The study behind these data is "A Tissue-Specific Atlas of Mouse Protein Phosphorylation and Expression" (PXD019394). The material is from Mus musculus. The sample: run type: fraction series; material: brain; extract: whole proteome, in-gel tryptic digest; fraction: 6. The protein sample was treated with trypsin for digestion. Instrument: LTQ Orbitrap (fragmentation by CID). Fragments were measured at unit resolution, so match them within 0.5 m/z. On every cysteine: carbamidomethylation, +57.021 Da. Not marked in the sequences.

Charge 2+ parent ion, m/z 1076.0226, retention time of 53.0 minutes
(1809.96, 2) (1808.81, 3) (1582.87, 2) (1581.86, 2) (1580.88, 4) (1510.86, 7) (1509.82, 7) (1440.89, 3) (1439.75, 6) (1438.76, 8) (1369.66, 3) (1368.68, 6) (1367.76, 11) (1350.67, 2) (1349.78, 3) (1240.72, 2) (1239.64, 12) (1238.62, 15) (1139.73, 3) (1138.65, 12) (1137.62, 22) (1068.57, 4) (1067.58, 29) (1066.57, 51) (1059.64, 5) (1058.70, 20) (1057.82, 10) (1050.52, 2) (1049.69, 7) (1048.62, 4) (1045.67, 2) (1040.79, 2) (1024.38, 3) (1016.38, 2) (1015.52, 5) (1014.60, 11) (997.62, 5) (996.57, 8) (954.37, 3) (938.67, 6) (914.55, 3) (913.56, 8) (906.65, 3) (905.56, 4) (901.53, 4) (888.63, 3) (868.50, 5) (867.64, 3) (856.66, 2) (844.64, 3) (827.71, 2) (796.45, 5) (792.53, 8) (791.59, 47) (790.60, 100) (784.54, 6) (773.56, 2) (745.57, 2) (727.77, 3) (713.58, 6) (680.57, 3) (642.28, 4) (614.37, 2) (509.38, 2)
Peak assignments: 614.37 [a6], 642.28 [b6], 680.57 [y6], 713.58 [b7], 784.54 [b8], 868.50 [y8], 913.56 [b9], 914.55 [b9 M+1], 996.57 [b10-H2O], 997.62 [b10-H2O M+1], 1014.60 [b10], 1015.52 [b10 M+1], 1048.62 [y10-H2O], 1066.57 [y10], 1137.62 [y11], 1138.65 [y11 M+1], 1238.62 [y12], 1239.64 [y12 M+1], 1349.78 [y13-H2O], 1367.76 [y13], 1368.68 [y13 M+1], 1438.76 [y14], 1439.75 [y14 M+1], 1509.82 [y15], 1510.86 [y15 M+1], 1580.88 [y16], 1581.86 [y16 M+1], 1808.81 [b18], 1809.96 [b18 M+1]
Possible sequences:
#1 WEIAAAAAETAPTSTYSSPAR (confidence 99%)
Monoisotopic mass: 2150.0280 Da
Precursor mass error: +1.2 ppm
Share of listed intensity explained: 44%
Backbone bonds with an ion: 10 of 20
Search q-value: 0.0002
Protein match: Heat shock protein 12A (Hspa12a, A0A494B917)
Organism: Mus musculus